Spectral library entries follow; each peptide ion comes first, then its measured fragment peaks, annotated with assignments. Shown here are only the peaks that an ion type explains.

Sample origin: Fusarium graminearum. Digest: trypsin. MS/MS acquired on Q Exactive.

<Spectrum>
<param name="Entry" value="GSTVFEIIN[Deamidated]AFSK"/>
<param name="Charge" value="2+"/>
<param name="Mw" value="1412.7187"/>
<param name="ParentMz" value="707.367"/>
<mzs>117.067 120.081 129.102 130.087 145.062 147.113 173.129 183.113 201.124 216.135 219.149 228.099 229.120 234.145 243.134 246.110 247.145 249.124 277.119 300.156 317.182 327.166 334.140 342.203 345.179 381.215 390.202 421.173 447.226 452.253 567.279 626.333 680.362 793.447 904.478 922.490 1069.561 1168.629</mzs>
<intensities>4.86 40.60 14.43 6.79 4.97 13.40 30.25 10.83 10.72 4.97 13.31 100.00 6.45 27.44 6.96 19.20 10.24 8.07 29.96 8.73 9.09 30.13 9.52 6.57 8.22 29.37 11.50 5.22 8.17 42.07 39.84 5.95 43.16 38.21 9.83 53.91 97.56 14.45</intensities>
<label>"a2" "imm. F" "y1-H2O" "y1-NH3" "b2" "y1" "int TV-CO" "int TV-H2O" "int TV" "y2-H2O" "int VF-CO" "b3-H2O" "int IN[Deamidated]" "y2" "int EI" "b3" "int VF" "int FE-CO" "int FE" "int IN[Deamidated]A" "a4" "b4-H2O" "int N[Deamidated]AF" "int IIN[Deamidated]" "b4" "y3" "int FEI" "int N[Deamidated]AFS" "int IN[Deamidated]AF" "y4" "y5" "y11-H2O++" "y6" "y7" "y8-H2O" "y8" "y9" "y10"</label>
</Spectrum>
Match probability: 99%

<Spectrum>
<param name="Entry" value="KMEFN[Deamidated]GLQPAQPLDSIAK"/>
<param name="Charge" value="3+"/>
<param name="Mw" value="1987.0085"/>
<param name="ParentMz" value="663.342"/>
<mzs>141.103 147.113 169.098 183.149 201.124 211.145 218.152 242.150 297.156 326.173 371.175 372.220 389.187 413.204 418.266 427.245 520.297 526.291 533.294 536.255 597.323 622.323 633.274 646.380 651.282 690.297 708.304 743.432 793.389 803.377 821.389 853.478 854.467 871.491 931.440 932.430 942.531 949.449 1039.579 1117.539</mzs>
<intensities>11.88 7.20 14.66 6.45 3.78 4.82 7.55 6.34 33.74 16.08 3.80 10.17 6.03 13.04 14.43 8.09 7.54 6.62 11.62 3.99 5.19 5.30 5.41 8.91 9.72 5.45 45.02 100.00 7.33 7.35 39.33 9.37 29.39 11.71 7.30 10.49 10.60 33.91 40.38 4.84</intensities>
<label>"int PA-CO" "y1" "int PA" "int PL-CO" "y2-NH3" "int PL" "y2" "int LQ" "int QPA" "int PLD" "b3-H2O" "y7++" "b3" "int PLDS" "y4" "y8-H2O++" "y10++" "int PLDSI" "y5" "b4" "int PLDSIA" "int PAQPLD" "b5-H2O" "y6" "b5" "b6-H2O" "b6" "y7" "a7" "b7-H2O" "b7" "y8-H2O" "y8-NH3" "y8" "b8-H2O" "b8-NH3" "y9" "b8" "y10" "b10"</label>
</Spectrum>
Match probability: 98%